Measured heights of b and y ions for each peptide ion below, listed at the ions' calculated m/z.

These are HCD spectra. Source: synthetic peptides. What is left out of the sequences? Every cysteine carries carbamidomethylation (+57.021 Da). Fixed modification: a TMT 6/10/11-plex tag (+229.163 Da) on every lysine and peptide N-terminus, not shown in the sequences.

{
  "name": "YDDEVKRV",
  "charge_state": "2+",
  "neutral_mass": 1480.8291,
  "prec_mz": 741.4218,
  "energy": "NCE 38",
  "MZ": [274.19,365.76,393.23,430.28,487.80,508.26,545.31,604.83,623.29,631.45,682.88,730.51,752.33,851.40,859.56,974.58,1089.61,1208.66],
  "i": [11,7,25,45,62,74,7,13,100,12,80,24,31,9,81,45,18,14],
  "ion": ["y2","y4++","b1","y5++","y6++","b2","y7++","b6++","b3","y3","b7++","y4","b4","b5","y5","y6","y7","b6"]
}

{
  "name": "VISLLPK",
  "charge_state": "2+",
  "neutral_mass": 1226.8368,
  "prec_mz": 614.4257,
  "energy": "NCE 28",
  "MZ": [329.24,376.28,442.32,473.33,529.35,586.41,642.44,699.50,755.52,786.53,899.61],
  "i": [50,6,32,100,14,25,31,7,66,30,36],
  "ion": ["b1","y1","b2","y2","b3","y3","b4","y4","b5","y5","y6"]
}

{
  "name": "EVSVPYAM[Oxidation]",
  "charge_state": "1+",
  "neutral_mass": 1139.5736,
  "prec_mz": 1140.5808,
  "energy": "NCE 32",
  "MZ": [166.05,237.09,359.21,400.15,458.28,497.21,545.31,644.38,741.43,904.50,975.53],
  "i": [3,12,25,2,27,20,100,68,3,4,2],
  "ion": ["y1","y2","b1","y3","b2","y4","b3","b4","b5","b6","b7"]
}

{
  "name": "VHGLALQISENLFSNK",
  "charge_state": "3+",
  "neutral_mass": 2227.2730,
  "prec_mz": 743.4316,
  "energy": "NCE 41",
  "MZ": [233.65,262.16,318.71,329.24,354.22,376.28,410.77,466.30,474.80,490.32,523.32,531.34,574.85,577.35,636.40,707.44,724.42,820.52,837.50,948.58,951.55,1061.67,1080.59,1167.62],
  "i": [6,20,44,13,100,48,19,16,39,19,30,5,2,51,32,53,40,33,9,18,5,2,2,4],
  "ion": ["b2++","b3++","b4++","b1","b5++","y1","b6++","b2","b7++","y2","b3","b8++","b9++","y3","b4","b5","y4","b6","y5","b7","y6","b8","y7","y8"]
}

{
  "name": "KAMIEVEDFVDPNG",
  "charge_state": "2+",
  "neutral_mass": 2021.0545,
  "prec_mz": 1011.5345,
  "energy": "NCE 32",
  "MZ": [190.08,287.14,402.16,587.43,630.38,658.47,687.89,761.42,789.51,810.96,868.47,902.59,1031.63,1130.70,1259.74,1374.77,1521.84,1620.91,1735.93],
  "i": [11,57,16,10,15,5,100,27,10,6,34,7,12,7,6,14,5,3,4],
  "ion": ["y2","y3","y4","b1","b7++","b2","b8++","b9++","b3","b10++","b11++","b4","b5","b6","b7","b8","b9","b10","b11"]
}

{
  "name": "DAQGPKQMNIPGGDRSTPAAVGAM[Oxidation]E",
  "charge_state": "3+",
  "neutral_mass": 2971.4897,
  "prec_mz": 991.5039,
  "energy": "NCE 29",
  "MZ": [148.06,295.10,345.20,366.13,416.23,423.15,522.22,528.32,544.29,592.35,593.26,601.31,657.87,698.37,714.89,716.33,761.35,771.43,819.96,848.47,934.49,1012.54,1056.06,1105.53,1106.58,1155.11,1186.60,1190.63,1215.11,1226.14,1275.68,1304.19,1314.66,1339.71,1428.77,1431.65,1541.85],
  "i": [4,33,26,5,7,7,7,10,12,17,3,7,18,1,100,3,4,86,1,2,17,3,2,5,7,2,2,7,2,20,13,7,4,10,2,18,3],
  "ion": ["y1","y2","b1","y3","b2","y4","y5","b6++","b3","b7++","y6","b4","b8++","b5","b9++","y15++","y8","b10++","b11++","b12++","b14++","b15++","b16++","y11","b17++","b18++","y21++","b19++","y22++","b20++","b21++","b22++","y24++","b23++","b9","y15","b10"]
}

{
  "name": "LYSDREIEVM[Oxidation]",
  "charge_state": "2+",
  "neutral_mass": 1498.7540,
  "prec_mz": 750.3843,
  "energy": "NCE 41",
  "MZ": [166.05,265.12,343.25,432.74,497.26,506.32,553.81,593.35,618.33,667.86,708.38,792.39,993.52,1106.60,1235.65],
  "i": [32,9,65,32,38,45,20,26,94,15,100,5,8,5,15],
  "ion": ["y1","y2","b1","b5++","b6++","b2","b7++","b3","b8++","b9++","b4","y6","b6","b7","b8"]
}